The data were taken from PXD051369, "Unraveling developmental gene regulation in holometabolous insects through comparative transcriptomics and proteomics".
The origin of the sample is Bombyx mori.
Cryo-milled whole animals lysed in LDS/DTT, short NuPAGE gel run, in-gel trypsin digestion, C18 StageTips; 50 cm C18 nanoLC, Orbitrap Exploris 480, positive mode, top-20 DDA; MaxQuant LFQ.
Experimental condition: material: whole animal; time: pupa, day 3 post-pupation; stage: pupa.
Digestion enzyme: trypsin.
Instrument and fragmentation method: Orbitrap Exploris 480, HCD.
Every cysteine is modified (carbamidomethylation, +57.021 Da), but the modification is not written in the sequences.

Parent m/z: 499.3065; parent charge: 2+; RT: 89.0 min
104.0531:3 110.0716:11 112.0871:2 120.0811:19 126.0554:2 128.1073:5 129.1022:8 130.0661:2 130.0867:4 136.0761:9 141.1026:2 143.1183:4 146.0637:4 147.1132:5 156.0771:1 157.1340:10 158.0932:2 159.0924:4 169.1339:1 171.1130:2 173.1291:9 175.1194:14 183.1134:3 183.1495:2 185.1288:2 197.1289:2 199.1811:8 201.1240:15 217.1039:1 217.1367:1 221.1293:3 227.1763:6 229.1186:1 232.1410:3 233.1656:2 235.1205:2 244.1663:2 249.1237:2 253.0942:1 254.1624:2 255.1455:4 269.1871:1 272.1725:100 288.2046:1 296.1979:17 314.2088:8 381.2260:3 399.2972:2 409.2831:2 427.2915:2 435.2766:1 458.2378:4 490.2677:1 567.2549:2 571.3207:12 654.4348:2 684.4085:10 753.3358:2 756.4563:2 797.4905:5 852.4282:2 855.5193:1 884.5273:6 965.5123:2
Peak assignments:
112.0871  immonium R-NH3
157.1340  internal LA-CO
158.0932  y1-NH3
173.1291  a2
175.1194  y1
183.1134  b2-H2O
185.1288  internal LA
199.1811  internal LL-CO
201.1240  b2
227.1763  internal LL
254.1624  y2-H2O
255.1455  y2-NH3
272.1725  y2
296.1979  b3-H2O
314.2088  b3
399.2972  a4
409.2831  b4-H2O
427.2915  b4
458.2378  y4
571.3207  y5
684.4085  y6
797.4905  y7
884.5273  y8
Shortlist:
1. LSLLLADPR | 99%
PTMs: none; Formula: C45H80N12O13; Calculated monoisotopic mass: 996.5968 Da; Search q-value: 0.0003; Neutral mass: 996.598 Da; Stretches of unproven order: A6-D7